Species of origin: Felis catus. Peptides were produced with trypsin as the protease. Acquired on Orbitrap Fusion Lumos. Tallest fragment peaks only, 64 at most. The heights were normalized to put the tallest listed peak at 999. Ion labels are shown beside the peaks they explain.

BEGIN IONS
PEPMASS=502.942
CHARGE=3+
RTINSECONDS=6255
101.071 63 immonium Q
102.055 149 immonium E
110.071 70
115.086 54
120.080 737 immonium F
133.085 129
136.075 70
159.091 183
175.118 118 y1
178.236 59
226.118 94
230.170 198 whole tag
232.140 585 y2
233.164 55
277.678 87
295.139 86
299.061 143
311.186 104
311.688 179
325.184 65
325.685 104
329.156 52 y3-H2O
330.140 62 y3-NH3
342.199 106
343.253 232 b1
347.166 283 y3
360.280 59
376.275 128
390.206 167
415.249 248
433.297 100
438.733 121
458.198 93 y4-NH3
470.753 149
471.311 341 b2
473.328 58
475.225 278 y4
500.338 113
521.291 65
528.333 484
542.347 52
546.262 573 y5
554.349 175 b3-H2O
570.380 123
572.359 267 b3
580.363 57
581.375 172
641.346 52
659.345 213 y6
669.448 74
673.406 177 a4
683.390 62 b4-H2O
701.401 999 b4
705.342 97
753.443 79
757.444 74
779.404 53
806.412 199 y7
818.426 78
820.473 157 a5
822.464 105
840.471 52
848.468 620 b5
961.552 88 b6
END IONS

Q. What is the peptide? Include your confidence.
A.
  [TMT6plex]-LQTEFLAQDGR | secure

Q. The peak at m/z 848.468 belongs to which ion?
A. For m/z 848.468, the assignment is b5: the first 5 residues (LQTEF), charge 1+.